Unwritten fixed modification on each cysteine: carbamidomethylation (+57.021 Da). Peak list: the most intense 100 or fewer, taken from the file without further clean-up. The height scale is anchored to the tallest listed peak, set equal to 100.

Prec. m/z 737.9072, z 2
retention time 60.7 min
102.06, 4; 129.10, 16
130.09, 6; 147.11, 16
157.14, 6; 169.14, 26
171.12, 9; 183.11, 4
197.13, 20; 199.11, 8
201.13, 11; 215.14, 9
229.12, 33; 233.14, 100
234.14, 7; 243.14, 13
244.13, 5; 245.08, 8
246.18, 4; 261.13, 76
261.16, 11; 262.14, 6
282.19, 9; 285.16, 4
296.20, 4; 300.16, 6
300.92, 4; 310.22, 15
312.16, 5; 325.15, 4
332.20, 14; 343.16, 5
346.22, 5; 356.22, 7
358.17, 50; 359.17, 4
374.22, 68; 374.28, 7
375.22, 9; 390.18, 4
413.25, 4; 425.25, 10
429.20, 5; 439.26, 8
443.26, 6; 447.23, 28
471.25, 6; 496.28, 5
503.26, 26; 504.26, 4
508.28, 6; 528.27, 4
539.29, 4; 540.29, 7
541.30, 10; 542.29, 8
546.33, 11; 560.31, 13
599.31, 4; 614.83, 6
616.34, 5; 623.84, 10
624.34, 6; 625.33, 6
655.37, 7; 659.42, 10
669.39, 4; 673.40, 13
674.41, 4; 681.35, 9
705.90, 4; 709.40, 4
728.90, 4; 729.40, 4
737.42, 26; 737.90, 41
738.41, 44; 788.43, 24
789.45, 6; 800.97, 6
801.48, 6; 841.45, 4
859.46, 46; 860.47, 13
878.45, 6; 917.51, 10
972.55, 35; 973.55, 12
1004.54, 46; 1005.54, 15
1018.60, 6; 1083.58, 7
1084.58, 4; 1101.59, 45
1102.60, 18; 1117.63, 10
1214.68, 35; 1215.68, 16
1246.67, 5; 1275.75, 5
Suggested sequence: M[Oxidation]LLEIADLIDANK, secure
Modified residues: oxidation on M1
Elemental formula: C64H111N15O22S
Calculated mass: 1473.7749 Da
Precursor mass error: +16.9 ppm
Explained intensity: 61%
Bond coverage: 11 of 12
Neutral mass: 1473.800 Da
Order not fixed by the main ion series: M1-L2
Annotated peaks: 147.11 (y_1); 261.16 (y_2); 332.20 (y_3); 447.23 (y_4); 560.31 (y_5); 673.40 (y_6); 788.43 (y_7); 859.46 (y_8); 972.55 (y_9); 1101.59 (y_10); 1214.68 (y_11); 261.13 (b_2); 374.22 (b_3); 503.26 (b_4); 616.34 (b_5); 129.10 (y_1-H2O); 130.09 (y_1-NH3); 244.13 (y_2-NH3); 841.45 (y_8-H2O); 1083.58 (y_10-H2O); 542.29 (y_10-H2O^2+); 197.13 (b_2-CH4SO); 310.22 (b_3-CH4SO); 439.26 (b_4-CH4SO); 233.14 (a_2); 346.22 (a_3); 705.90 (prec-CH4SO^2+); 728.90 (prec-H2O^2+); 201.13 (internal DL-CO); 215.14 (internal LE-CO); 229.12 (internal DL); 243.14 (internal LE); 300.16 (internal IAD); 356.22 (internal LLE); 413.25 (internal IADL); 429.20 (internal EIAD); 102.06 (immonium E); 234.14 (a_2 13C); 262.14 (b_2 13C); 375.22 (b_3 13C); 504.26 (b_4 13C); 729.40 (prec-H2O^2+ 13C); 860.47 (y_8 13C); 973.55 (y_9 13C); 1084.58 (y_10-H2O 13C); 1102.60 (y_10 13C); 1215.68 (y_11 13C)

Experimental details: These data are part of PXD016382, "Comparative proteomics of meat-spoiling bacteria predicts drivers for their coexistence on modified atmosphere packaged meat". Sample details: material: bacterial cells; medium: meat simulation medium; time: exponential growth phase. The peptides come from proteins digested with trypsin. Mass spectrometer Q Exactive HF-X, fragmentation HCD.